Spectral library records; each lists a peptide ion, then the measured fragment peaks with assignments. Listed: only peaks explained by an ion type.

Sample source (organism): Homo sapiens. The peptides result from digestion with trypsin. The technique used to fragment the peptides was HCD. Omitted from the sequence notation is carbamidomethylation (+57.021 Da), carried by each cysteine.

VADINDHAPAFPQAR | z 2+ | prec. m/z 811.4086
(143.118 7) (a2), (171.113 7) (b2), (175.120 15) (y1), (209.104 8) (HA internal), (228.135 16) (IN internal), (286.141 29) (b3),
(454.242 10) (y4-NH3), (467.227 7) (b9(2+)), (471.269 20) (y4), (495.259 9) (b5-H2O), (618.337 6) (y5), (737.364 8) (a7),
(765.355 14) (b7), (786.428 100) (y7), (836.392 12) (b8), (857.465 38) (y8), (994.526 16) (y9), (1109.551 7) (y10),
(1223.595 12) (y11)
Posterior probability: 0.99